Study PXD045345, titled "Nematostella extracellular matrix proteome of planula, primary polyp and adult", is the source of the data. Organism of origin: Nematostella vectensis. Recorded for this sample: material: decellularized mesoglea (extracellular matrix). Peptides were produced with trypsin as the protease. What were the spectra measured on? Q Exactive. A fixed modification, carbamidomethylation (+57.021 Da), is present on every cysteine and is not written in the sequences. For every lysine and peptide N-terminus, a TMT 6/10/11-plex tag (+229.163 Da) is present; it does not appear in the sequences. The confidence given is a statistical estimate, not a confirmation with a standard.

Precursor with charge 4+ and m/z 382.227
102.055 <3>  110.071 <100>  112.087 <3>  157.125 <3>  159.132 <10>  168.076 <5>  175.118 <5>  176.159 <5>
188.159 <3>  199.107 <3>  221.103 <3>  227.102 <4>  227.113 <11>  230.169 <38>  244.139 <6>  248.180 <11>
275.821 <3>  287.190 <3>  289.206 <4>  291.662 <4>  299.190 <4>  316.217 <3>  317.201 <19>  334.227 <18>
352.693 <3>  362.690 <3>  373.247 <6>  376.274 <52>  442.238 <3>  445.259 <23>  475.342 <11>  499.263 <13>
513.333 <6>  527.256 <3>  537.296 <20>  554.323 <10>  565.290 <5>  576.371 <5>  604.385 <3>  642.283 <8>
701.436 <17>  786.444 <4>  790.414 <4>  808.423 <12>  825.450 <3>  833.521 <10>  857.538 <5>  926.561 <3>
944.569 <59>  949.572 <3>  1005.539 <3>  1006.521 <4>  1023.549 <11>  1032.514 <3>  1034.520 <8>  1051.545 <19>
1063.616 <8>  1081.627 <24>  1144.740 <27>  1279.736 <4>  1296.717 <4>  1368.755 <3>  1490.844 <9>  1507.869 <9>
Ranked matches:
1) SQHSRPEVK (firm, 99%)
Modified residues: only the fixed ones
Formula: C60[13C]8H114N18[15N]2O19
Calculated mass: 1524.8778 Da
Bonds covered: 8 of 8
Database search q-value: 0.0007
From protein: Bactericidal permeability-increasing protein (NEMVEDRAFT_v1g239167, A7RLN8)
Measured neutral mass: 1524.879 Da
Residues the ladder does not order: none
Fragment ions:
ion	m/z
imm(E)	102.055
imm(H)	110.071
imm(R-NH3)	112.087
internal-PE-CO	199.107
internal-PE	227.102
whole tag	230.169
internal-SR	244.139
b5+++	275.821
a1+	289.206
b3++	291.662
b1+	317.201
y1+	376.274
b2+	445.259
y2+	475.342
a3+	554.323
b3-NH3+	565.290
y3+	604.385
y4+	701.436
b5-NH3+	808.423
b5+	825.450
y5+	857.538
y6-H2O+	926.561
y6+	944.569
a7+	1023.549
b7-NH3+	1034.520
b7+	1051.545
y7-H2O+	1063.616
y7+	1081.627